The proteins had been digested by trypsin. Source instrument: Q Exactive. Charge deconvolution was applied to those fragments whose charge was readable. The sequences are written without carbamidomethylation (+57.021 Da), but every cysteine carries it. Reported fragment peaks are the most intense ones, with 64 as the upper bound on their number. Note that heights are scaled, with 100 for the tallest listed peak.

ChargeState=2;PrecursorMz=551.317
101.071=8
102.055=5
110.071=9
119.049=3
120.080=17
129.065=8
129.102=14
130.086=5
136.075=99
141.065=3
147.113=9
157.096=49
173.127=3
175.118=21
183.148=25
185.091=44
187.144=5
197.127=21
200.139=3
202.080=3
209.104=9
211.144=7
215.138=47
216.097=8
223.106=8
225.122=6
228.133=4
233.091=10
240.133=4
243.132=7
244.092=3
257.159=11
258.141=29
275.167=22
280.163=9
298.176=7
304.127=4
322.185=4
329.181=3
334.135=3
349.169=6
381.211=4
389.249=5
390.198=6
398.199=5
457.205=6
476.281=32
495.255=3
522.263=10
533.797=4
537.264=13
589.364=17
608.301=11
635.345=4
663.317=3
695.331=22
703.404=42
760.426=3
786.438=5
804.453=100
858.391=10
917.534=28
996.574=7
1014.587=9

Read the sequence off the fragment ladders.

The neutral mass calculated from the precursor m/z 551.317 and charge 2+ is 1100.619 Da.

The y-ion series, read from the C-terminus, with a start of 19.018 (water plus a proton):
y1 175.118: +156.100 = R
y3 389.249: +214.131 = a gap that could be L/I + T
y4 476.281: +87.032 = S
y5 589.364: +113.083 = L/I
y6 703.404: +114.040 = N
y7 804.453: +101.049 = T
y8 917.534: +113.081 = L/I
y9 1014.587: +97.053 = P
Taking the last y ion from MH+ leaves 87.04 = S

The b series is read from the N-terminus and starts from a proton (1.007):
b2 185.091: +184.084 = a gap that could be P + S
b3 298.176: +113.085 = L/I

These steps get as far as SPLTNLS[gap 214.131]R, leaving the gaps open. Leu and Ile weigh the same, so both are written L.

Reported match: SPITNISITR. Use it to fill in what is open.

Gap 214.131 -> IT (214.132)
Total: 1100.619 Da calculated, 1100.619 Da from the precursor.

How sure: 99%
What each peak is: 157.096 = a2 | 175.118 = y1 | 183.148 = PI-28 internal | 185.091 = b2 | 187.144 = IT-28 internal | 197.127 = IT-18 internal | 200.139 = NI-28 internal | 211.144 = PI internal | 215.138 = IT internal | 216.097 = TN internal | 228.133 = NI internal | 280.163 = b3-18 | 298.176 = b3 | 329.181 = ITN internal | 381.211 = b4-18 | 389.249 = y3 | 476.281 = y4 | 495.255 = b5-18 | 589.364 = y5 | 703.404 = y6 | 786.438 = y7-18 | 804.453 = y7 | 917.534 = y8 | 996.574 = y9-18 | 1014.587 = y9